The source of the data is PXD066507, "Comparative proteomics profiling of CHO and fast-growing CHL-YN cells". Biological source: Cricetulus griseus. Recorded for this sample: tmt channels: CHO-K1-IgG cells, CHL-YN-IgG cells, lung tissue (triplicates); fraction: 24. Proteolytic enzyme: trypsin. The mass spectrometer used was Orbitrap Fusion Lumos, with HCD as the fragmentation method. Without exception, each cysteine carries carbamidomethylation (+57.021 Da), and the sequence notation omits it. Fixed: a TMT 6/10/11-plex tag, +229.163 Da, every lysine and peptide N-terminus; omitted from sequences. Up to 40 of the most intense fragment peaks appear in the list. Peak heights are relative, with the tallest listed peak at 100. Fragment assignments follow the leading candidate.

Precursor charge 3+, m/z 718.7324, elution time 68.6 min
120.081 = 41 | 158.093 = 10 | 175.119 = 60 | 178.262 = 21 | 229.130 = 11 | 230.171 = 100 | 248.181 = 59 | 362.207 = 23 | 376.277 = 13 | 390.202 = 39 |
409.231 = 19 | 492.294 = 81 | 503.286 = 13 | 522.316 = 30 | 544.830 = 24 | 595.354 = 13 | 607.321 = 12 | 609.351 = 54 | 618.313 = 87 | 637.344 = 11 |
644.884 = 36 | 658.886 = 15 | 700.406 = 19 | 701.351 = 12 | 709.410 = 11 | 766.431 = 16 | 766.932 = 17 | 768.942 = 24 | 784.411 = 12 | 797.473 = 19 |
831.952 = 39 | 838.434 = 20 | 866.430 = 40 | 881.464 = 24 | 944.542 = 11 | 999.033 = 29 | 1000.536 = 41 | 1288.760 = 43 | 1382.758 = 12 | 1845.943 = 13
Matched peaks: F immonium 120.081 | y1-NH3 158.093 | y1 175.119 | y2-NH3 229.130 | cleaved tag 230.171 | a1 362.207 | b1 390.202 | y4 492.294 | b2 503.286 | y5 607.321 | b3 618.313 | y9 2+ 644.884 | b4-H2O 701.351 | y10-H2O 2+ 709.410 | y11 2+ 768.942 | int PNLKD 797.473 | b10 2+ 831.952 | a5 838.434 | b5 866.430 | int PNLKDF 944.542 | y9 1288.760
Possible identities:
  CLDTFPNLKDFVAR 99%
Theoretical neutral mass: 2153.1709 Da; Precursor error: +2.1 ppm; Intensity explained: 62%; Cleavages seen: 7 of 13; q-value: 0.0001; Precursor neutral mass: 2153.175 Da; Residues whose order the peaks leave open: T4-F5, P6-K9, F11-A13